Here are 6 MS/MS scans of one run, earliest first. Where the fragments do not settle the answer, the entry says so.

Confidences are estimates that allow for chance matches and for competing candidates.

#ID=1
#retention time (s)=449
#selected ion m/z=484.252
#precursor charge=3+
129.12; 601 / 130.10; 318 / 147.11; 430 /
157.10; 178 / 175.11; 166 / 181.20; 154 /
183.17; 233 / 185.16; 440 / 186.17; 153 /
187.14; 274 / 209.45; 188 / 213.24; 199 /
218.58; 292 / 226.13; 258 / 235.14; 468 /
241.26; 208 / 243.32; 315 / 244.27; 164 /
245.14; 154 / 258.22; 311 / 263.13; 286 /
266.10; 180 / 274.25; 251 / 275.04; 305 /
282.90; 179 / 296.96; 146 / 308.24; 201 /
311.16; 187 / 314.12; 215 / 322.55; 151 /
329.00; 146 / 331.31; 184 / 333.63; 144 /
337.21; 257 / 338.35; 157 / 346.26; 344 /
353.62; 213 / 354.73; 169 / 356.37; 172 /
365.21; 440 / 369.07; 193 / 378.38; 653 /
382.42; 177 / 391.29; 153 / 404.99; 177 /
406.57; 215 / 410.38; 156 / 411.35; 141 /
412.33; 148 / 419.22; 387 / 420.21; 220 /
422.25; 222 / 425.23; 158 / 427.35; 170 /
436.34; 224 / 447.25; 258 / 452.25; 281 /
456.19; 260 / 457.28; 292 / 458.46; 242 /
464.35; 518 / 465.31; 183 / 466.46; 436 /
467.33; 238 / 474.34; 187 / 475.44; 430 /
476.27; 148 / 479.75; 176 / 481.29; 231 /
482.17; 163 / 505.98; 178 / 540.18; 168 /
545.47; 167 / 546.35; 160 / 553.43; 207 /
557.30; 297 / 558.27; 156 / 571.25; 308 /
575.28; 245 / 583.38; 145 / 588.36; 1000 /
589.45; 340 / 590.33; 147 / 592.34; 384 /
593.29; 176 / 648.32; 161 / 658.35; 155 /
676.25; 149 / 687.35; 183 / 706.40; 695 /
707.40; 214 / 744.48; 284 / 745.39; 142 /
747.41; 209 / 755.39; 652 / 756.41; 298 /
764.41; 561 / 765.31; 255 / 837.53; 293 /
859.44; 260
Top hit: VAHGVQN[Deamidated]GVNQAQK
Conf.: 80%
Competing matches: VAHGVQ[Deamidated]NGVNQAQK, probability 5%
The doubt is over which residue is modified.
Marked peaks (best match): y1 +K 147.11; y3 +AQ 346.26; y4 +Q 474.34; y5 +N 588.36; y6 +V 687.35; y7 +G 744.48; y8 +N[Deamidated] 859.44; b3 +VAH 308.24; b4 +G 365.21; b4++ 183.17; b5 +V 464.35; b6 +Q 592.34; b8 +N[Deamidated]G 764.41; b11++ +VNQ 553.43; y1-H2O 129.12; y4-NH3 457.28; b6-NH3 575.28; b5 isotope 465.31; y5 isotope 589.45; b6 isotope 593.29; y7 isotope 745.39; b8 isotope 765.31

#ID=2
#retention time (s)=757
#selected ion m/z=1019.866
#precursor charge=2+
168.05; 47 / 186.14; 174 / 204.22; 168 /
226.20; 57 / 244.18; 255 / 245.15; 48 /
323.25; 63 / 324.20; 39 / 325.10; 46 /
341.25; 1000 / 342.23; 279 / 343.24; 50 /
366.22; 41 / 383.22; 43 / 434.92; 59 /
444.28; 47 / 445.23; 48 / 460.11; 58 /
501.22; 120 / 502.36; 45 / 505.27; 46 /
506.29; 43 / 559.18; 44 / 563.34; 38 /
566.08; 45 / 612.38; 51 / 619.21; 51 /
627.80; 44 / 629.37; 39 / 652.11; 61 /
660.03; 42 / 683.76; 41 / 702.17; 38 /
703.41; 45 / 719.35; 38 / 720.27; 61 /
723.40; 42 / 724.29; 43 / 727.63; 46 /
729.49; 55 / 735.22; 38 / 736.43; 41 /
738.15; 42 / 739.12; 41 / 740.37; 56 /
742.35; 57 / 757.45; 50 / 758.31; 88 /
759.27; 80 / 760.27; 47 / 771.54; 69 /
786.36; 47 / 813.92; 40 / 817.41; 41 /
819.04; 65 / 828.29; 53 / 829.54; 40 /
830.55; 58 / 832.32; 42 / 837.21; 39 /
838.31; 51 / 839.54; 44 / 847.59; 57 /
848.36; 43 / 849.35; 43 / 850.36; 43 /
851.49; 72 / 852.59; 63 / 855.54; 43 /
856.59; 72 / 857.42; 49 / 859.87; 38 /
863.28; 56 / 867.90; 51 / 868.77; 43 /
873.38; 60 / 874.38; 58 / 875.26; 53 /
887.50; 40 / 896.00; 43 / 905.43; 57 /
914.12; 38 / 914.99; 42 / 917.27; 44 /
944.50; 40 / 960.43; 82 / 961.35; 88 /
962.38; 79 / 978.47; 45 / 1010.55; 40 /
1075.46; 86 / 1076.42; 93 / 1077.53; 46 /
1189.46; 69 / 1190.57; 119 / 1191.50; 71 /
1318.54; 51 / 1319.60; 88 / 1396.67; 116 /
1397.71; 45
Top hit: CDGQVDCENDSDEQGCPPK
Conf.: 90%
Monoisotopic mass: 2037.7350 Da
Cleavages seen: 11 of 18
Marked peaks: y2 +PK 244.18; y3 +P 341.25; y4 +C 444.28; y5 +G 501.22; y6 +Q 629.37; y7 +E 758.31; y8 +D 873.38; y9 +S 960.43; y10 +D 1075.46; y11 +N 1189.46; y12 +E 1318.54; y2-H2O 226.20; y3-H2O 323.25; y6-NH3 612.38; y7-H2O 740.37; b8-H2O 832.32; y5 isotope 502.36

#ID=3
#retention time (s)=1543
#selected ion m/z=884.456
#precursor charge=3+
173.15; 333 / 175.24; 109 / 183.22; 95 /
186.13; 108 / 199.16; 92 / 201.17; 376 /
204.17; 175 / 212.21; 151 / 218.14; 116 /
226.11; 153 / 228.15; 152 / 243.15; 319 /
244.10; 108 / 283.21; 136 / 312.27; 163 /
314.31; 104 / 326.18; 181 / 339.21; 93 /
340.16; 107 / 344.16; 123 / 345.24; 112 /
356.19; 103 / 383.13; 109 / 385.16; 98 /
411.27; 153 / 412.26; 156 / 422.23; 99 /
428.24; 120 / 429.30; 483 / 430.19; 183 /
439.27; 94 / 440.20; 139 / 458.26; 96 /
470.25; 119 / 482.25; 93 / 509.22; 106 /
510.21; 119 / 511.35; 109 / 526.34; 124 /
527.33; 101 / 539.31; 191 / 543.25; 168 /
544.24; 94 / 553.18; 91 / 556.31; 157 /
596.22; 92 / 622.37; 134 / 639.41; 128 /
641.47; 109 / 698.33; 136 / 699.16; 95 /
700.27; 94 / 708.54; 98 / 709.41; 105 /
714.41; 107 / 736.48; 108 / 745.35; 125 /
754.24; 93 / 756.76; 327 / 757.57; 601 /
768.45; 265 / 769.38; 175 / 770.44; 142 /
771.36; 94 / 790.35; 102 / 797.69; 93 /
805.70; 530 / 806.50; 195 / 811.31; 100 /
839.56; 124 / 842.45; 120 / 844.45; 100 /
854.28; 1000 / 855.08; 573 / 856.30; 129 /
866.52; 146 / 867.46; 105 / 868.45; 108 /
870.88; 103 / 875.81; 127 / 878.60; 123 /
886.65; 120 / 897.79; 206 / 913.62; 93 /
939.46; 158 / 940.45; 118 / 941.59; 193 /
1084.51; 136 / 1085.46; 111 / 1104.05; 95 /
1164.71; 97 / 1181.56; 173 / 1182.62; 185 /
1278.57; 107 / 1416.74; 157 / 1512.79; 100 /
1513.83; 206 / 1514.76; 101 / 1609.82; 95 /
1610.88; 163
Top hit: SLINQTLSSPPPPHGDLGAPQN[Deamidated]PNAK
Conf.: 50%
Competing matches: SLINQTLSSPPPPHGDLGAPQ[Deamidated]NPNAK, probability 25%; SLINQTLSSPPPPHGDLGAPQNPN[Deamidated]AK, probability 10%
The doubt is over which residue is modified.
Marked peaks (best match): y2 +AK 218.14; y4 +PN 429.30; y7 +PQN[Deamidated] 769.38; y12 1182.62; y14 +PH 1416.74; y15 +P 1513.83; y15++ 757.57; y16 +P 1610.88; y16++ 805.70; y17++ +P 854.28; y19++ +SS 941.59; b2 +SL 201.17; b4 +IN 428.24; b5 +Q 556.31; y4-NH3 412.26; y5-H2O 526.34; b5-NH3 539.31; b6-H2O 639.41; a2 173.15; b3 or y3-H2O 314.31; b4-NH3 or y4-H2O 411.27; y4 isotope 430.19; y15 isotope 1514.76

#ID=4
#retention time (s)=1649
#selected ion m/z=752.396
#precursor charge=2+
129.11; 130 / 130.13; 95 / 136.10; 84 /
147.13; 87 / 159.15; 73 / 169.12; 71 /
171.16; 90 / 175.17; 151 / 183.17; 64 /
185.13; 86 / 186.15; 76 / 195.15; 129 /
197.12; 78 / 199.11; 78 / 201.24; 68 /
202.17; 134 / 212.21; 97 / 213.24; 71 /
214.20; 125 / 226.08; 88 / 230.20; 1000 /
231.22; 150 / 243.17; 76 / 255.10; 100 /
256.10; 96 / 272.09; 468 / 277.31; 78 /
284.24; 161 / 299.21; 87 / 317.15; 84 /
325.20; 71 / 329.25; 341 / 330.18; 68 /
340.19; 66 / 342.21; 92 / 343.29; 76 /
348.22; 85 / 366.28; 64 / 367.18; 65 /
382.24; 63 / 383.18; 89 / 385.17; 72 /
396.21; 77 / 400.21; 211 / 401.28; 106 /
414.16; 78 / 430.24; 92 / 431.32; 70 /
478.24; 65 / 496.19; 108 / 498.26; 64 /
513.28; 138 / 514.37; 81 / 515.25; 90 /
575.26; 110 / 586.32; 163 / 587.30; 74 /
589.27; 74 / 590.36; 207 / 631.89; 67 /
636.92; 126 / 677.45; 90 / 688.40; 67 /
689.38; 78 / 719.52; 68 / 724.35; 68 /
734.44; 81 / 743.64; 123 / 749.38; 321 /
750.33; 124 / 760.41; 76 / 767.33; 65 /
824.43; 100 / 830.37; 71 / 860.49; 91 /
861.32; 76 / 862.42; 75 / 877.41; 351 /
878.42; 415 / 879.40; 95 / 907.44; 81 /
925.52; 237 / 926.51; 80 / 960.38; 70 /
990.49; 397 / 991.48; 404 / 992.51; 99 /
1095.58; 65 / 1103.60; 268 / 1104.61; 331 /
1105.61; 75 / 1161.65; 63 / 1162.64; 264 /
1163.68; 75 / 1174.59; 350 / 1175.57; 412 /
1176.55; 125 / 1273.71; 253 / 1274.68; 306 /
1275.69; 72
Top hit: TQVALIQ[Deamidated]YANEPR
Conf.: 85%
Competing matches: TQVALIQYAN[Deamidated]EPR, probability 5%
The doubt is over which residue is modified.
Monoisotopic mass: 1502.7729 Da
Cleavages seen: 11 of 12
Marked peaks (best match): y1 +R 175.17; y2 +P 272.09; y4 +NE 515.25; y5 +A 586.32; y6 +Y 749.38; y7 +Q[Deamidated] 878.42; y8 +I 991.48; y9 +L 1104.61; y10 +A 1175.57; y11 +V 1274.68; b2 +TQ 230.20; b3 +V 329.25; b4 +A 400.21; b5 +L 513.28; b10 1103.60; y4-NH3 498.26; b2-H2O 212.21; b4-H2O 382.24; a2 202.17; b4-NH3 or y3-H2O 383.18; b5-NH3 or y8++ 496.19; precursor-H2O++ 743.64; immonium Y 136.10; y5 isotope 587.30; y6 isotope 750.33; y7 isotope 879.40; y8 isotope 992.51; y9 isotope 1105.61; y10 isotope 1176.55; y11 isotope 1275.69

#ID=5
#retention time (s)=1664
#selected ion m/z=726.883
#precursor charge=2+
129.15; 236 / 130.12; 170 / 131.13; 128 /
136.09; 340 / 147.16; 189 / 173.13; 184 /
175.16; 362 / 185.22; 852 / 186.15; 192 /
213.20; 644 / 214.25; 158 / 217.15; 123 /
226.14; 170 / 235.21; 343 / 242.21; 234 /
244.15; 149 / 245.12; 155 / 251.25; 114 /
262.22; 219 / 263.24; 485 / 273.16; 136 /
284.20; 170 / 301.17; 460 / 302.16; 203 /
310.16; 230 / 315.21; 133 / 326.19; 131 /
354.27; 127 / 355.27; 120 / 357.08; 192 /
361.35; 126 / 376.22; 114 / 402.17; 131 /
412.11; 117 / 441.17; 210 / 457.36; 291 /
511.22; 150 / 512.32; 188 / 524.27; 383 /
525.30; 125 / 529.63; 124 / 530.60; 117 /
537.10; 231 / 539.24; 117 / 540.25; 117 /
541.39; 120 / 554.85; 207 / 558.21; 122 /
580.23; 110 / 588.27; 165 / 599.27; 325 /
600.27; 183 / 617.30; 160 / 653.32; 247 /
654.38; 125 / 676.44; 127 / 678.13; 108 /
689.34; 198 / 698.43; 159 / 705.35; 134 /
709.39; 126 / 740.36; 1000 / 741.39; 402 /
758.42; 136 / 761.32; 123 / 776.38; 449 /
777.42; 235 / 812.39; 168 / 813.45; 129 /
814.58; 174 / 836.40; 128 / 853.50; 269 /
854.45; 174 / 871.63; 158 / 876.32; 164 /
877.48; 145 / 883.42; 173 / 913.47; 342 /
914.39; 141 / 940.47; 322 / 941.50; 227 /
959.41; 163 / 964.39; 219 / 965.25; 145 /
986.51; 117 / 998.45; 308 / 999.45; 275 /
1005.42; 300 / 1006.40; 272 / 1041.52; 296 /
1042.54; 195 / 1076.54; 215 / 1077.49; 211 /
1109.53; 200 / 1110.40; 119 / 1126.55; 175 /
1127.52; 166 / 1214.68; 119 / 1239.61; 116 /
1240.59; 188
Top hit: LVIQDANVSAMYK with an M+1 precursor
Conf.: 99%
Monoisotopic mass: 1450.7490 Da
Cleavages seen: 11 of 12
Marked peaks: y1 +K 147.16; y2 +Y 310.16; y3 +M 441.17; y4 +A 512.32; y5 +S 599.27; y6 +V 698.43; y7 +N 812.39; y8 +A 883.42; y9 +D 998.45; y10 +Q 1126.55; y11 +I 1239.61; b2 +LV 213.20; b3 +I 326.19; b8 853.50; b9 +S 940.47; y10-NH3 1109.53; b8-NH3 836.40; a2 185.22; a5 541.39; immonium Y 136.09; b8 isotope 854.45; b9 isotope 941.50; y10-NH3 isotope 1110.40

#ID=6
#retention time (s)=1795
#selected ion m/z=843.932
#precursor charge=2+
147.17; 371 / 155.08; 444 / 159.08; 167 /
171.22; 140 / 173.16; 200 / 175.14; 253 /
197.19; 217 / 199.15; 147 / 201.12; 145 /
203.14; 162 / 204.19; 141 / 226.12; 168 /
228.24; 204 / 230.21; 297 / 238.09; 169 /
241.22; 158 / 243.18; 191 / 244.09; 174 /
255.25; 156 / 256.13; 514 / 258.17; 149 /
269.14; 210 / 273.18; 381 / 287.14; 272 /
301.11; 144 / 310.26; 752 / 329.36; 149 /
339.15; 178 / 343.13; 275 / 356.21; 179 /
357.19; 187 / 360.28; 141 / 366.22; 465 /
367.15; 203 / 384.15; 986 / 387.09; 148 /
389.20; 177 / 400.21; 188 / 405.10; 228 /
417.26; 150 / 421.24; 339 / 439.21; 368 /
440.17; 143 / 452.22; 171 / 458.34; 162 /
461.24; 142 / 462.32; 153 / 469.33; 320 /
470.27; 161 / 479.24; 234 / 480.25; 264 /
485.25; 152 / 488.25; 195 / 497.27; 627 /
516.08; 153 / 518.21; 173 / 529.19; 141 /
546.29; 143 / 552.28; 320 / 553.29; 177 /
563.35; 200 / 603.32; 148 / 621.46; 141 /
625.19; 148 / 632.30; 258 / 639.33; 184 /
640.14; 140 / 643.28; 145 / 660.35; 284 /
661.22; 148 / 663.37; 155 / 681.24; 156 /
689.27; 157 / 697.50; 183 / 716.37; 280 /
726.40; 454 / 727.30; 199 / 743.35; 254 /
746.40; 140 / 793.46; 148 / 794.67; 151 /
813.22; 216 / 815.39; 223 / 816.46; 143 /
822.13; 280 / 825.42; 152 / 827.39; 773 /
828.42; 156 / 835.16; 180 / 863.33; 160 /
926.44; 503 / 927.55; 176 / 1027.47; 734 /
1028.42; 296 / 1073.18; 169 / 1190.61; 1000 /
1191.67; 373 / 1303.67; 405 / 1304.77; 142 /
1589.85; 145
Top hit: PGTQLYTVTSSLEYK
Conf.: 99%
Monoisotopic mass: 1685.8512 Da
Cleavages seen: 14 of 14
Marked peaks: y1 +K 147.17; y2 +Y 310.26; y3 +E 439.21; y4 +L 552.28; y5 +S 639.33; y6 +S 726.40; y7 +T 827.39; y8 +V 926.44; y9 +T 1027.47; y10 +Y 1190.61; y11 +L 1303.67; y12++ +Q 716.37; y14 +GT 1589.85; b2 +PG 155.08; b3 +T 256.13; b4 +Q 384.15; b5 +L 497.27; b6 +Y 660.35; y3-H2O 421.24; b3-H2O 238.09; b4-H2O 366.22; b5-H2O 479.24; b5-NH3 480.25; b6-NH3 643.28; b7-H2O 743.35; a4 356.21; a6 632.30; precursor-H2O++ 835.16; y3 isotope 440.17; b6 isotope 661.22; y6 isotope 727.30; y7 isotope 828.42; y8 isotope 927.55; y9 isotope 1028.42; y10 isotope 1191.67; y11 isotope 1304.77

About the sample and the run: In terms of species, the sample is from Mus musculus. ZDHHC20, a palmitoyl transferase found in an shRNA screen to promote the metastatic outgrowth of pancreatic cancer cells, was knocked out by CRISPR/Cas9 in mouse pancreatic cancer cells. The cell surface proteome of the knockout cells was compared with that of the parental cells. Cell surface proteins biotinylated with Sulfo-NHS-SS-biotin and enriched, then digested; about 1 µg loaded on Evotips and separated on an Evosep One (15 cm column, 44 min) coupled to an Orbitrap Fusion Lumos, positive mode, with ion trap CID MS2. Experimental condition: material: pancreatic cancer cells; genotype: wild type (parental); extract: cell surface biotinylation enrichment. Digestion: trypsin. Fragment spectra were generated by HCD and measured on Orbitrap Fusion Lumos. MS2 resolution: low (0.5 m/z tolerance).